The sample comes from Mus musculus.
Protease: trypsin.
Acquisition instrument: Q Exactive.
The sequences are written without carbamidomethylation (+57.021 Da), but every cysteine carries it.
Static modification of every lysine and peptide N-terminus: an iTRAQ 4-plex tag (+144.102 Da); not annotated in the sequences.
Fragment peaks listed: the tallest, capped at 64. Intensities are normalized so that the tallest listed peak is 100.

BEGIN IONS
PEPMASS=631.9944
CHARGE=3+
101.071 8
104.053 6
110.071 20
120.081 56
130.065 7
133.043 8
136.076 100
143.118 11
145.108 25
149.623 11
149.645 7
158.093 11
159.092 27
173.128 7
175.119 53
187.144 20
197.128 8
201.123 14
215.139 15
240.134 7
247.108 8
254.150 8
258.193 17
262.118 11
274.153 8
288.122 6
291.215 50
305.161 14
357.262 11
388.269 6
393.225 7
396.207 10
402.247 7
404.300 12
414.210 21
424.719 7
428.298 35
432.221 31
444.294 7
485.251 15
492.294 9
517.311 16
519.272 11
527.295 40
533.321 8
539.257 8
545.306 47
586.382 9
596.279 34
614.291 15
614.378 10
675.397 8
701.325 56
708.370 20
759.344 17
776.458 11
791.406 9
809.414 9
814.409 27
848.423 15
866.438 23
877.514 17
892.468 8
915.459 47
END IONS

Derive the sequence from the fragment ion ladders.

The precursor, m/z 631.9944 with charge state 3+, has neutral mass 1892.961 Da.

y ions read from the C-terminal end; the starting point is water plus a proton (19.018):
y1 175.119: +156.101 = R
y3 485.251: +310.132 = perhaps F + Y (order unknown)
y4 614.291: +129.040 = E
y5 701.325: +87.034 = S
y6 814.409: +113.084 = L/I
y7 915.459: +101.050 = T
Delta mass, final y ion to intact peptide (MH+): 978.51 = residues not identified by this step

Series: b; read from: N-terminus; start: a proton (1.007):
b1 274.153: +273.146 = E with the terminal +144.10
b3 432.221: +158.068 = perhaps A + S, or G + T (order unknown)
b4 545.306: +113.085 = L/I
b5 708.370: +163.064 = Y
b6 809.414: +101.044 = T
b7 866.438: +57.024 = G

Between the cleavages of b 866.438 and y 915.459, by the precursor mass: 113.08 = L/I

Together the steps give E<gap 158.068>LYTGLTLSE<gap 310.132>R, with each open stretch written as its mass. Any L could be I.

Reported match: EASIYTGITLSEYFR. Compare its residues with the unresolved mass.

- AS: calculated 158.069, observed 158.068
- YF: calculated 310.132, observed 310.132
Whole peptide: calculated 1892.964 Da, measured 1892.961.

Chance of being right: 99%
Fragment ions: immonium Y 136.076 | immonium F 120.081 | y5 701.325 | y1 175.119 | b4 545.306 | y7 915.459 | b4-H2O 527.295 | y4-H2O 596.279 | b3 432.221 | y6 814.409 | whole tag 145.108 | b7 866.438 | b3-H2O 414.210 | internal IT-CO 187.144 | b5 708.370 | a4 517.311 | internal IT 215.139 | b7-H2O 848.423 | y3 485.251 | y4 614.291 | internal SI 201.123 | y2-NH3 305.161 | y1-NH3 158.093 | b6-H2O 791.406 | b6 809.414 | internal IT-H2O 197.128 | b1 274.153 | internal SI-CO 173.128